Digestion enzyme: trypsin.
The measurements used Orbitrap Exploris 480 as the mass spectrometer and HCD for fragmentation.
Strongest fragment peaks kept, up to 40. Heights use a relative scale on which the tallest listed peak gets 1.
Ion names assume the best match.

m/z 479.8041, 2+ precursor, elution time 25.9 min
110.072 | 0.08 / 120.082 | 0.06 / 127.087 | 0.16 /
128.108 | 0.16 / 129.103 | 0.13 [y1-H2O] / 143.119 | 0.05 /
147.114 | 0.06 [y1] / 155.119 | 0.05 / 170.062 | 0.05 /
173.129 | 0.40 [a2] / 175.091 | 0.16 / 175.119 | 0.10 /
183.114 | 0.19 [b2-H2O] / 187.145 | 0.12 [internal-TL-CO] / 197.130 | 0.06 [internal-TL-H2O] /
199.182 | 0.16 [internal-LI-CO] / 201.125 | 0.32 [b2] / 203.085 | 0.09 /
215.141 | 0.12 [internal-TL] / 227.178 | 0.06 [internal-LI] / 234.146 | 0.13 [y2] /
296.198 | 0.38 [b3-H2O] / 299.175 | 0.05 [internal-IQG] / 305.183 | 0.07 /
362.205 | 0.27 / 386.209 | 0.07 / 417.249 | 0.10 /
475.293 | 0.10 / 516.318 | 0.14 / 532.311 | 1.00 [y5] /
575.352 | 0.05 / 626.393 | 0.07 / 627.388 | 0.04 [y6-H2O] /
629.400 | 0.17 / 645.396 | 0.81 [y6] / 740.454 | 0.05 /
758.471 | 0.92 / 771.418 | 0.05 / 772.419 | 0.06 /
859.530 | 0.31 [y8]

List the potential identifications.
VTLIQGLSK [0.98]